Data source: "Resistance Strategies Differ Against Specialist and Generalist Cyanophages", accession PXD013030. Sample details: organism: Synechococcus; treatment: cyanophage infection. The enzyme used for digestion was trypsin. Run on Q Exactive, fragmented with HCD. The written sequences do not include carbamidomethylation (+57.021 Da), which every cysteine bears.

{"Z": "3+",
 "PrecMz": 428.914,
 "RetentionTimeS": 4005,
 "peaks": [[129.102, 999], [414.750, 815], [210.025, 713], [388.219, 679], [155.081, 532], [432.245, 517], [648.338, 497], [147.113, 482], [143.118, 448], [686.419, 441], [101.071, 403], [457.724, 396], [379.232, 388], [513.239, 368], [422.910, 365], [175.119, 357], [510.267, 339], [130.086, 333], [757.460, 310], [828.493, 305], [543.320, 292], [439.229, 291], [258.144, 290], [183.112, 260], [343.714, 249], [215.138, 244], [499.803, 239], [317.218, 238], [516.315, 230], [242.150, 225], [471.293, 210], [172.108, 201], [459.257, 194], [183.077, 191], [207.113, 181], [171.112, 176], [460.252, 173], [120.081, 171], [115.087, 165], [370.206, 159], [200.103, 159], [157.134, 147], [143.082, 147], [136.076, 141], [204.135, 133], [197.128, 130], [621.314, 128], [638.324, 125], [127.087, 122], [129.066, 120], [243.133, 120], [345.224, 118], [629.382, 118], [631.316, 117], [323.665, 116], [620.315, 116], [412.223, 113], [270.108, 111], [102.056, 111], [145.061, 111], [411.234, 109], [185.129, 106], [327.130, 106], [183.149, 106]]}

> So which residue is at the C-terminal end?
Lysine (K)

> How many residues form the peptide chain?
14 residues long.

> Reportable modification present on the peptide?
No, none to report.

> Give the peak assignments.
101.071 (a1), 115.087 (internal-AA-CO), 129.066 (internal-AG), 129.102 (y1-H2O), 130.086 (y1-NH3), 143.082 (internal-AA), 143.118 (internal-GI-CO), 145.061 (internal-SG), 147.113 (y1), 157.134 (internal-IA-CO), 171.112 (internal-GI), 172.108 (a2), 183.077 (b2-NH3), 185.129 (internal-IA), 200.103 (b2), 204.135 (y2), 242.150 (internal-GIA), 258.144 (internal-SGI), 270.108 (b3-NH3), 327.130 (b4-NH3), 343.714 (y7 2+), 370.206 (y4-H2O), 379.232 (y8 2+), 388.219 (y4), 414.750 (y9 2+), 422.910 (parent-H2O 3+), 439.229 (b5-H2O), 471.293 (y10 2+), 499.803 (y11 2+), 510.267 (b6-H2O), 516.315 (y5), 543.320 (y12 2+), 638.324 (b8-H2O), 686.419 (y7), 757.460 (y8), 828.493 (y9)

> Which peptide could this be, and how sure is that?
- QASGIAAGLKPSGK [0.99]

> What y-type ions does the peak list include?
y1, y2, y4, y5, y7, y8, y9, y10, y11 and y12.

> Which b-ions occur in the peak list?
b2.

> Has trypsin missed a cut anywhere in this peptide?
There are none.

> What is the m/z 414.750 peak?
m/z 414.750 is labelled y9 2+, which refers to the last 9 residues (AAGLKPSGK), charge 2+.